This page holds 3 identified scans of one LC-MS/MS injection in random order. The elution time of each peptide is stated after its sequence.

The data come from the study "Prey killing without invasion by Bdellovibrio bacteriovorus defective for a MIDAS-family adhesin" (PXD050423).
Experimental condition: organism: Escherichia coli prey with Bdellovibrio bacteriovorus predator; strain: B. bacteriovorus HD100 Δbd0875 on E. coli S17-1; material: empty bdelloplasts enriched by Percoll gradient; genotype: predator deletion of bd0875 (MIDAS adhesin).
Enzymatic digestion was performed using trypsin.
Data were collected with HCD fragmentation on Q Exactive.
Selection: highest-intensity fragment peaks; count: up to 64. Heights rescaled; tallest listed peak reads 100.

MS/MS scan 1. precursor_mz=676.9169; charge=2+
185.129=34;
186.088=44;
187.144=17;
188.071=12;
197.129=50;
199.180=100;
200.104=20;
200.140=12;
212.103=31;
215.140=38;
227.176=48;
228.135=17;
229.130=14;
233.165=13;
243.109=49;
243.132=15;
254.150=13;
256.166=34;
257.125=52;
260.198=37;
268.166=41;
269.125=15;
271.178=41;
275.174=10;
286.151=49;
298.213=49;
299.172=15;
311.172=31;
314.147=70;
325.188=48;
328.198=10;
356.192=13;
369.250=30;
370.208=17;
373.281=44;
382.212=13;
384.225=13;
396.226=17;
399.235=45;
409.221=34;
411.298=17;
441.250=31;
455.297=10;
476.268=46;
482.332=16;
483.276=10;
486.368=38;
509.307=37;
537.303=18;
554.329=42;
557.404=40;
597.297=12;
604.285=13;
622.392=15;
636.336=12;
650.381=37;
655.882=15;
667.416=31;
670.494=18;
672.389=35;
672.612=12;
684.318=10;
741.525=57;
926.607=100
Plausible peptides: {"GAAGGIGQALALLLK": 0.99}
Peak identities:
186.088,int. AGG
200.104,b3
228.135,int. GGI
229.130,a4
256.166,int. ALA
257.125,b4
260.198,y2
286.151,a5
298.213,int. LAL
299.172,int. IGQ
314.147,b5
356.192,int. GIGQ
369.250,int. ALAL
370.208,int. IGQA
373.281,y3
384.225,int. QALA
409.221,b6-H2O
411.298,int. LALL
455.297,y9-NH3(2+)
486.368,y4
557.404,y5
670.494,y6
741.525,y7
926.607,y9
Eluted at 113.0 min

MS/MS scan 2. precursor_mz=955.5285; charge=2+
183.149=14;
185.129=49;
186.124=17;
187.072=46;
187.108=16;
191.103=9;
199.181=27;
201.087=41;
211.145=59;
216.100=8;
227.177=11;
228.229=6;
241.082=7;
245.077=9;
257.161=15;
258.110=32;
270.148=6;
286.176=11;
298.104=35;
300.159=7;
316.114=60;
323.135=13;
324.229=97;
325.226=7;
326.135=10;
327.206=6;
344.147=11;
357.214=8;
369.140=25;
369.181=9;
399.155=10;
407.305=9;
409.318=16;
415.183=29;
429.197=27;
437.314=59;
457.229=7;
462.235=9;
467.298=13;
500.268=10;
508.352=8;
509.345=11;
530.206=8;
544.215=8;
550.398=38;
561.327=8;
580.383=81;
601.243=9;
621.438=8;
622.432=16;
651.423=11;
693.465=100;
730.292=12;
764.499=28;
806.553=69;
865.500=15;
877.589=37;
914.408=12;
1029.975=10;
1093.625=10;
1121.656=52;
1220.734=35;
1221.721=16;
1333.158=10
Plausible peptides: {"AGKPLLIIAEDVEGEALAT": 0.99}
Peak identities:
191.103,y2
257.161,b3
258.110,int. GEA
286.176,y3-H2O
298.104,int. AED-H2O
316.114,int. AED
324.229,int. PLL
326.135,int. EDV-H2O
344.147,int. EDV
357.214,y4-H2O
415.183,int. AEDV
429.197,int. IAED
437.314,int. PLLI
467.298,b5
550.398,int. PLLII
561.327,b11(2+)
580.383,b6
621.438,int. PLLIIA
693.465,b7
806.553,b8
877.589,b9
1121.656,b11
1220.734,b12
Eluted at 107.7 min

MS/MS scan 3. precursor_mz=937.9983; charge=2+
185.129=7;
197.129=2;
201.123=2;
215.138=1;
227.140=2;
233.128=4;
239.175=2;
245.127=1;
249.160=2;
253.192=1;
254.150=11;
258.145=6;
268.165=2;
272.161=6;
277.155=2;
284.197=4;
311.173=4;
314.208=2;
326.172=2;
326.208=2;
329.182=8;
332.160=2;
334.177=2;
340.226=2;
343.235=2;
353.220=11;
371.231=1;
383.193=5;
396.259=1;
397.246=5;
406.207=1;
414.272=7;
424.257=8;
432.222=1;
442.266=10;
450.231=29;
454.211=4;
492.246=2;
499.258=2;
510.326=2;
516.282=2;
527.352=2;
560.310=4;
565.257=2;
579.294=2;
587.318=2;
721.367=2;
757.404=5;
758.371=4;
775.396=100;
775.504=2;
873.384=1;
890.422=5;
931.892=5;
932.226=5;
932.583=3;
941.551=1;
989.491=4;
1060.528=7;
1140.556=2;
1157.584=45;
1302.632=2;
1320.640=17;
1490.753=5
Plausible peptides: {"IASLGIYPAVDPLDSTSR": 0.99}
Peak identities:
185.129,b2
201.123,int. SL
245.127,y2-NH3
249.160,int. IY-CO
254.150,b3-H2O
258.145,int. SLG
268.165,int. PAV
272.161,b3
277.155,int. IY
284.197,int. LGI
326.172,int. DPL
329.182,int. ASLG
332.160,int. YPA
334.177,int. GIY
371.231,int. SLGI
383.193,int. PAVD
414.272,a5
424.257,b5-H2O
432.222,y4-H2O
442.266,b5
450.231,y4
565.257,y5
579.294,y11(2+)
758.371,y7-NH3
775.396,y7
890.422,y8
989.491,y9
1060.528,y10
1140.556,y11-NH3
1157.584,y11
1302.632,y12-H2O
1320.640,y12
1490.753,y14
Eluted at 79.9 min